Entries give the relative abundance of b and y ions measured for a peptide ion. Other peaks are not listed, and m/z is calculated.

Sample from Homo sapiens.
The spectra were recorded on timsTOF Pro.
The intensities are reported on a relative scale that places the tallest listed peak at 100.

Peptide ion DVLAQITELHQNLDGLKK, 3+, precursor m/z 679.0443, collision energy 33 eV
328.187 86 b3
399.224 48 b4
445.313 40 y4
458.267 49 y8^2
526.796 74 y9^2
527.282 5 b5
560.340 39 y5
583.338 70 y10^2
640.366 65 b6
698.383 62 y12^2
754.925 56 y13^2
787.467 46 y7
818.954 63 y14^2
854.473 59 y15^2
911.015 100 y16^2
915.526 51 y8
1052.585 33 y9
1165.669 34 y10
1294.711 44 y11

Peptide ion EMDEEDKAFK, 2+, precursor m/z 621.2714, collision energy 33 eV
365.218 100 y3
376.117 83 b3
608.340 93 y5
737.383 78 y6
749.229 48 b6
866.425 93 y7
877.324 89 b7
981.452 68 y8
1112.493 82 y9

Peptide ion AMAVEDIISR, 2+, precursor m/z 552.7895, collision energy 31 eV
274.122 20 b3
373.190 36 b4
375.235 66 y3
488.319 58 y4
502.233 24 b5
603.346 14 y5
732.389 100 y6
831.457 34 y7
902.494 60 y8
1033.535 12 y9

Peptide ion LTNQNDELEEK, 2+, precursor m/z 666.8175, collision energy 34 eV
276.155 100 y2
518.282 61 y4
571.283 59 b5
647.325 86 y5
762.352 75 y6
876.395 56 y7
1004.453 55 y8
1118.496 41 y9
1219.544 48 y10

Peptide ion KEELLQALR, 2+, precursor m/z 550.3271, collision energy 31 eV
288.203 94 y2
487.299 75 y4
500.271 49 b4
600.383 100 y5
713.467 49 y6
812.451 59 b7
842.509 40 y7
971.552 61 y8

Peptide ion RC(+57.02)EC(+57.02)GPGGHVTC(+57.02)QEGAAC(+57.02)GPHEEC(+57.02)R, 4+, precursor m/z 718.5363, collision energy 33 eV
414.177 64 y6^2
442.688 8 y7^2
446.182 38 b3
464.192 61 y3
506.198 83 b9^2
522.703 59 y8^2
555.732 75 b10^2
558.221 93 y9^2
593.235 91 y4
606.256 100 b11^2
622.251 7 y11^2
663.234 64 b5
686.271 77 b12^2
686.772 68 y12^2
730.294 14 y5
750.801 60 y13^2
760.286 80 b6
814.822 68 b14^2
827.346 51 y6
830.817 91 y14^2
843.333 72 b15^2
874.329 75 b8
878.851 72 b16^2
881.341 93 y15^2
884.368 70 y7
1011.388 28 b9
1044.399 83 y8
1056.426 63 y19^2
1115.436 66 y9
1243.494 27 y11

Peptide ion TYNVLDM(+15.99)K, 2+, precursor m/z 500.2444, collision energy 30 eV
265.118 52 b2
294.148 78 y2
379.161 64 b3
409.175 63 y3
478.230 100 b4
522.259 49 y4
621.328 53 y5
735.371 91 y6
898.434 36 y7